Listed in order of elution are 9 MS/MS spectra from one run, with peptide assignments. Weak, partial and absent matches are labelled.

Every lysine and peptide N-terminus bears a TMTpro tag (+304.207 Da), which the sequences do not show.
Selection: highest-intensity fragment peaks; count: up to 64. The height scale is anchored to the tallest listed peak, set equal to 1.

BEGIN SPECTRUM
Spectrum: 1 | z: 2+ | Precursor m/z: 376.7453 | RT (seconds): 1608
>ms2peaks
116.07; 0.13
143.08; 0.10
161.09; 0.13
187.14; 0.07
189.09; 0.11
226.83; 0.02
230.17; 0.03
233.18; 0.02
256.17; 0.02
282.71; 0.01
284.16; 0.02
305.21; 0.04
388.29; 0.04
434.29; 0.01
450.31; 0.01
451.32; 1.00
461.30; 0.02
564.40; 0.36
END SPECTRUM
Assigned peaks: nothing assigned
Ranking: unknown

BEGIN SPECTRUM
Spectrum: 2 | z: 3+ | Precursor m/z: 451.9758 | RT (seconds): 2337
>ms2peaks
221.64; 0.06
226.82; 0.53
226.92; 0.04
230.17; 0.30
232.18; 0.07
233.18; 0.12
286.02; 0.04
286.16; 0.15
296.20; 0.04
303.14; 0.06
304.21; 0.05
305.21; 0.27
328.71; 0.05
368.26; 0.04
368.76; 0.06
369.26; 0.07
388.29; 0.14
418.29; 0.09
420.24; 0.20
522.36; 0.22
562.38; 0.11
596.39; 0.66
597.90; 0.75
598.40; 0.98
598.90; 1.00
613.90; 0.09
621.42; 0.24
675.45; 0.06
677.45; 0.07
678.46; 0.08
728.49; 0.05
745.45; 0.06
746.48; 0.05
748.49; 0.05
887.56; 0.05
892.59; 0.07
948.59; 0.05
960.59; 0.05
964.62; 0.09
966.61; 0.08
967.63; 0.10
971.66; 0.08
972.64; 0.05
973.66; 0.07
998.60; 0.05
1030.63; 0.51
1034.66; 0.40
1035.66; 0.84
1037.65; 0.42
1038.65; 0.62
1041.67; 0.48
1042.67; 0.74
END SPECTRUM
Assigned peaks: nothing assigned
Ranking: not identified

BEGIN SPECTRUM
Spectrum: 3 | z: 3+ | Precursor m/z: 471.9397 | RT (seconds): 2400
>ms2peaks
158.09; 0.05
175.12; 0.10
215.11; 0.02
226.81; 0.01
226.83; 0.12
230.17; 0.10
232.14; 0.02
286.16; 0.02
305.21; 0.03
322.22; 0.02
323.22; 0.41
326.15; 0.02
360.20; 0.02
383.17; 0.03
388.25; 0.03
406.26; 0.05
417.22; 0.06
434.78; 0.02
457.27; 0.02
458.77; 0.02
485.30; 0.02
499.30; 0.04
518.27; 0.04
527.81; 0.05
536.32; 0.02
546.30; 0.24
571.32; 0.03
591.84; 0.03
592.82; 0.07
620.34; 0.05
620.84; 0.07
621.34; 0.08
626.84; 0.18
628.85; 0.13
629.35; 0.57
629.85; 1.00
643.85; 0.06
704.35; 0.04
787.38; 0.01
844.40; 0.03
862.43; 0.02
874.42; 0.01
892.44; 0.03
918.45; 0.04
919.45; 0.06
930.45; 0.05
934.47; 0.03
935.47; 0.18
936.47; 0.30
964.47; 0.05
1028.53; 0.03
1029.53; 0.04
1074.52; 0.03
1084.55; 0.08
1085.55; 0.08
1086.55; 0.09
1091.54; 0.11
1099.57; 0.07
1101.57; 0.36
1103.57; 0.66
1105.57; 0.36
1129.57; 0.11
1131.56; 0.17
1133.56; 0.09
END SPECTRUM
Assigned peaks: nothing assigned
Ranking: no reliable match

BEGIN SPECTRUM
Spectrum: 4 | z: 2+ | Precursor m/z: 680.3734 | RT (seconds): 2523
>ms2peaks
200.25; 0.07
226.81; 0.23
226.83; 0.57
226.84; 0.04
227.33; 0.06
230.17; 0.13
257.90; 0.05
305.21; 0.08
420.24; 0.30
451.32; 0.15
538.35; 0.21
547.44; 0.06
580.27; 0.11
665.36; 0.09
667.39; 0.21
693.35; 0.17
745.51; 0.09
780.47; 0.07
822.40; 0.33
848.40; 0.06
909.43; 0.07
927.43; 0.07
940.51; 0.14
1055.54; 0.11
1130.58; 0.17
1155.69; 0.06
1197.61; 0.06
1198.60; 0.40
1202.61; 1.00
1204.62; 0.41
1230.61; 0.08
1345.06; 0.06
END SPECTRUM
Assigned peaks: nothing assigned
Ranking: not identified

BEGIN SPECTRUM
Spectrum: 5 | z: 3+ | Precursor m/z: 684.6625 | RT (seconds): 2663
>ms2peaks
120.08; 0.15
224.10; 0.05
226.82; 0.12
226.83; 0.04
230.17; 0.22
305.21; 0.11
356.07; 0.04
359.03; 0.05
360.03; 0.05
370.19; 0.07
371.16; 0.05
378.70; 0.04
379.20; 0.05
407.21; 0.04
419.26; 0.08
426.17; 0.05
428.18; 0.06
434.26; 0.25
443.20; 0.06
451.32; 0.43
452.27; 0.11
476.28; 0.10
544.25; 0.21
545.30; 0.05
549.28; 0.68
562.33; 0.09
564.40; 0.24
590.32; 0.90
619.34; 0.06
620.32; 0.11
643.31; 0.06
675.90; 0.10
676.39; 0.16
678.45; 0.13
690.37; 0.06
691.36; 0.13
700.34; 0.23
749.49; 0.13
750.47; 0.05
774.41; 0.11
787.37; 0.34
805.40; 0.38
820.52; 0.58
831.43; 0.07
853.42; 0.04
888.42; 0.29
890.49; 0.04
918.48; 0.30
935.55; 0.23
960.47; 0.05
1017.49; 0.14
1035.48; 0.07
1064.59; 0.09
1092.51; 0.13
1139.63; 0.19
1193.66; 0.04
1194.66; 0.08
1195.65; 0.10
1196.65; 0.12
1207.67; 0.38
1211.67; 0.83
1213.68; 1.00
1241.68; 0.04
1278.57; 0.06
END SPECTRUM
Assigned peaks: nothing assigned
Ranking: unassigned

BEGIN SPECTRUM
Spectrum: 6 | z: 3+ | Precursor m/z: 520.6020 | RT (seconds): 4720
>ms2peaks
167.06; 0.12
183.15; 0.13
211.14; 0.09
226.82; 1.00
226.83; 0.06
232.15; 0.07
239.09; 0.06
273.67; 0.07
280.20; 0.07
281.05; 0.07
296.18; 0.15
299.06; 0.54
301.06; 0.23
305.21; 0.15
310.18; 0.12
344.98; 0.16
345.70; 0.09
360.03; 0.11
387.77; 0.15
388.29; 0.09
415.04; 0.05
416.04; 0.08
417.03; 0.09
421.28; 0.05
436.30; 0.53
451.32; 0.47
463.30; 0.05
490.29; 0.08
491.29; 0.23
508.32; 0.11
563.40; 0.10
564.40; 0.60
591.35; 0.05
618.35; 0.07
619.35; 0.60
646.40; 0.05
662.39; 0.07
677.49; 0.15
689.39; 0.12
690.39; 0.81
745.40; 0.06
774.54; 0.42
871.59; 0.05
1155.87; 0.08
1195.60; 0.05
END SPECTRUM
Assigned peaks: nothing assigned
Ranking: unknown

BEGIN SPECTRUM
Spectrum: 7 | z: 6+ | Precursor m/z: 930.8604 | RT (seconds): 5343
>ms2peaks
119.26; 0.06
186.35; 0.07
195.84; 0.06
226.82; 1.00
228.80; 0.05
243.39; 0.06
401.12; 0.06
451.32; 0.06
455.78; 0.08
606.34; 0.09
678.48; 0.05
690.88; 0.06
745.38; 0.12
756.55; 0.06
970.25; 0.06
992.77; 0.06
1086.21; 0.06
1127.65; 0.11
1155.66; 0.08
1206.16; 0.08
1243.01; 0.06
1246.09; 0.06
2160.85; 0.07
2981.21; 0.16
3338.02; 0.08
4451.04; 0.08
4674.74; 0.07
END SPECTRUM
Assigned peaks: nothing assigned
Ranking: not identified

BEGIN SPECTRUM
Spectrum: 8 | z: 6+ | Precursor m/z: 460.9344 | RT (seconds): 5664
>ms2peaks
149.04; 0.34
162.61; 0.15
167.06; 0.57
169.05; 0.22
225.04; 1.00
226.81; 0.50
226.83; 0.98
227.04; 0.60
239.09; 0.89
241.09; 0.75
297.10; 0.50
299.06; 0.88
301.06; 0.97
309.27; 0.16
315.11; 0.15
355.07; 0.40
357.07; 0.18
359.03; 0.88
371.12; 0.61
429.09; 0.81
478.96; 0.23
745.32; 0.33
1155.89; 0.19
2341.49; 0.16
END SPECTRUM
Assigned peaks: nothing assigned
Ranking: no confident match

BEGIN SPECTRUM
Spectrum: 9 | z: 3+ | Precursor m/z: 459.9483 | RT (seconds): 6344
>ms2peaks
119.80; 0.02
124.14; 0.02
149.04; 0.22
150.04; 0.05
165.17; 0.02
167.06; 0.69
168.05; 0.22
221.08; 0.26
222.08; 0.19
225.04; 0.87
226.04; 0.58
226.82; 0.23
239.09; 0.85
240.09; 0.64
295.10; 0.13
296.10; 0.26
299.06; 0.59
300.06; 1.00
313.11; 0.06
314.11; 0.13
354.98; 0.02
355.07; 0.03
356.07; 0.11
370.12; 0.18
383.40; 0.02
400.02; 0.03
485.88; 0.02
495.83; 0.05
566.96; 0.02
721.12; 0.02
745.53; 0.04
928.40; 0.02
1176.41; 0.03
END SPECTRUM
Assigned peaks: nothing assigned
Ranking: no peptide assigned

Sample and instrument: Species of origin: Bdellovibrio bacteriovorus HD100. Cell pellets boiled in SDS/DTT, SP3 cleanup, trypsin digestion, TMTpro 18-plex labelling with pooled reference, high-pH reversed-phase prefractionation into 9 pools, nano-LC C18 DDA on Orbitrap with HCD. The sample: strain: HD100 and K-12 MG1655; material: cell pellet; genotype: wild type; medium: Ca/HEPES buffer. For digestion, trypsin was used. Spectrometer: Orbitrap Fusion Lumos.